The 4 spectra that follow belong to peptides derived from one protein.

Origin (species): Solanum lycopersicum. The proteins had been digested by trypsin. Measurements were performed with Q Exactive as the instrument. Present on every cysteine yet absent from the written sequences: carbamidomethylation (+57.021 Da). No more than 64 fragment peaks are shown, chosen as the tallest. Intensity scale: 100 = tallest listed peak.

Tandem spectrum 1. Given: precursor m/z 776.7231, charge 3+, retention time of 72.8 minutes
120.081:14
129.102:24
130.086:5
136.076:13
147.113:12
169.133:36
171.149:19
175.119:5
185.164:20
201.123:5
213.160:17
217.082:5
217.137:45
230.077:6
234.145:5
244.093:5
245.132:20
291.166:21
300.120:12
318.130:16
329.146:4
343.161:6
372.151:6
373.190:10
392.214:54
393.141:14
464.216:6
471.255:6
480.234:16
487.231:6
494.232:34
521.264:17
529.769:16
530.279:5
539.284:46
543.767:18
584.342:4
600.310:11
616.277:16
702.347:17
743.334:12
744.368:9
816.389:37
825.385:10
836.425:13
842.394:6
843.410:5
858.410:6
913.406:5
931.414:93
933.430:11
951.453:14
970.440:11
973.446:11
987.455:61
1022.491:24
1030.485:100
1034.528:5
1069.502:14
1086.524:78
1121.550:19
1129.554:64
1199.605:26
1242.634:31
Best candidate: LMQNEKNEVIVVDNYFTGSK
Confidence: very high, 99%
Fragment annotation: 147.11 -> y1, 234.15 -> y2, 291.17 -> y3, 392.21 -> y4, 539.28 -> y5, 702.35 -> y6, 816.39 -> y7, 931.41 -> y8, 1030.49 -> y9, 1129.55 -> y10, 1242.63 -> y11, 245.13 -> b2, 373.19 -> b3, 487.23 -> b4, 616.28 -> b5, 744.37 -> b6, 858.41 -> b7, 987.46 -> b8, 494.23 -> b8^2, 1086.52 -> b9, 543.77 -> b9^2, 1199.61 -> b10, 600.31 -> b10^2, 129.10 -> y1-18, 130.09 -> y1-17, 343.16 -> y6-17^2, 913.41 -> y8-18, 970.44 -> b8-17, 1069.50 -> b9-17, 217.14 -> a2, 185.16 -> int VI-28, 213.16 -> int VI, 230.08 -> int DN, 244.09 -> int NE, 329.15 -> int VDN, 372.15 -> int QNE, 393.14 -> int DNY, 471.26 -> int KNEV, 120.08 -> F immonium, 136.08 -> Y immonium

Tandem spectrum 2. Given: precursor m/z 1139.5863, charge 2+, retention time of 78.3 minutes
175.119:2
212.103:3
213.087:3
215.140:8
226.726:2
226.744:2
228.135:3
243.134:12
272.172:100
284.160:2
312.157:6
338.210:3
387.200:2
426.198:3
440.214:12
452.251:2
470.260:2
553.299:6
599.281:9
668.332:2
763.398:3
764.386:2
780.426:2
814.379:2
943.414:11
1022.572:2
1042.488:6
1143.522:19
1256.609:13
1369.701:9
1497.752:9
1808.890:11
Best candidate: ELINPDVQIITVENTPDDPR
Confidence: very high, 99%
Fragment annotation: 175.12 -> y1, 272.17 -> y2, 387.20 -> y3, 599.28 -> y5, 814.38 -> y7, 943.41 -> y8, 1042.49 -> y9, 1143.52 -> y10, 1256.61 -> y11, 1369.70 -> y12, 1497.75 -> y13, 1808.89 -> y16, 243.13 -> b2, 470.26 -> b4, 1022.57 -> b9, 338.21 -> b3-18, 452.25 -> b4-18, 763.40 -> b7-18, 764.39 -> b7-17, 215.14 -> a2, 212.10 -> int NP, 213.09 -> int PD, 228.14 -> int IN, 312.16 -> int PDV, 426.20 -> int NPDV, 440.21 -> int INPD, 553.30 -> int PDVQI

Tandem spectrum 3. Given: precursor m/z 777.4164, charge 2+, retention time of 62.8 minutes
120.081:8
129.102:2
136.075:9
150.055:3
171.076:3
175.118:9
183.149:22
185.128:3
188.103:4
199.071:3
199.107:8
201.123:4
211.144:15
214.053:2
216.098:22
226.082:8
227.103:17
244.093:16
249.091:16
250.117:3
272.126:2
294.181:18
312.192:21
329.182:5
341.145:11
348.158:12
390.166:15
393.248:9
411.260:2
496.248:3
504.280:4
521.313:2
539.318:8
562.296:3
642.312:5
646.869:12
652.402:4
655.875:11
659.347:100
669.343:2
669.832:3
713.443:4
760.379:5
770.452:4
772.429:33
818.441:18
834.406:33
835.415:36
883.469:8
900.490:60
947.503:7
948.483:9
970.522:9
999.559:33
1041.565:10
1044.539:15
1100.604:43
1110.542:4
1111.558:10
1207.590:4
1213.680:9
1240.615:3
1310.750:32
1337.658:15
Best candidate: NEPLTVQLPGTQTR
Confidence: very high, 99%
Fragment annotation: 175.12 -> y1, 562.30 -> y5, 659.35 -> y6, 772.43 -> y7, 900.49 -> y8, 999.56 -> y9, 1100.60 -> y10, 1213.68 -> y11, 1310.75 -> y12, 655.88 -> y12^2, 244.09 -> b2, 341.15 -> b3, 883.47 -> y8-17, 646.87 -> y12-18^2, 226.08 -> b2-18, 216.10 -> a2, 183.15 -> int PL-28, 199.11 -> int EP-28, 201.12 -> int TV, 211.14 -> int PL, 227.10 -> int EP, 294.18 -> int PLT-18, 312.19 -> int PLT, 329.18 -> int TVQ, 411.26 -> int PLTV, 539.32 -> int PLTVQ, 652.40 -> int PLTVQL

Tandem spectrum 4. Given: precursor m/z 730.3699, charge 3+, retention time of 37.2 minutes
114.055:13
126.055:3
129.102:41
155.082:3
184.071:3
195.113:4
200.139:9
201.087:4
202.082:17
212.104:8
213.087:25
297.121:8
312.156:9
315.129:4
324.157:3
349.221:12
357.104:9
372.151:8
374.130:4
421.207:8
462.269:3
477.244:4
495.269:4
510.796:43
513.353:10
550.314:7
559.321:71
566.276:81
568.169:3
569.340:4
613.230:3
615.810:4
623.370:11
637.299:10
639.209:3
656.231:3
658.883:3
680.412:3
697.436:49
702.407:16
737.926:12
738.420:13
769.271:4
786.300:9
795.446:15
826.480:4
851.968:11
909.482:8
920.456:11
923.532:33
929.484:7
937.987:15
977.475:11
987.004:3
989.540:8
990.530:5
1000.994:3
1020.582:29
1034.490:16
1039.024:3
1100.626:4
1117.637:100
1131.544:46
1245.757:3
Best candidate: [+42.0106]-ASNGDNNASAKPPPEPSPLRK
Confidence: very high, 99%
Fragment annotation: 513.35 -> y4, 697.44 -> y6, 349.22 -> y6^2, 826.48 -> y7, 923.53 -> y8, 462.27 -> y8^2, 1020.58 -> y9, 510.80 -> y9^2, 1117.64 -> y10, 559.32 -> y10^2, 623.37 -> y11^2, 658.88 -> y12^2, 702.41 -> y13^2, 737.93 -> y14^2, 851.97 -> y16^2, 909.48 -> y17^2, 937.99 -> y18^2, 114.06 -> b1, 201.09 -> b2, 315.13 -> b3, 372.15 -> b4, 786.30 -> b8, 129.10 -> y1-18, 200.14 -> y3-17^2, 680.41 -> y6-17, 1100.63 -> y10-17, 550.31 -> y10-18^2, 929.48 -> y18-17^2, 297.12 -> b3-18, 769.27 -> b8-17, 184.07 -> int SN-18, 195.11 -> int PP, 202.08 -> int SN, 324.16 -> int PPE, 374.13 -> int SNGD, 421.21 -> int PPPE

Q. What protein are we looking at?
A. UDP-glucuronate decarboxylase (LOC101263507, A0A3Q7FZG5).

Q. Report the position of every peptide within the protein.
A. ASNGDNNASAKPPPEPSPLRK (2-22), LMQNEKNEVIVVDNYFTGSK (49-68), NEPLTVQLPGTQTR (226-239), ELINPDVQIITVENTPDDPR (282-301).

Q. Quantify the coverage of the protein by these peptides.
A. The covered part amounts to 75 of 343 residues (22%).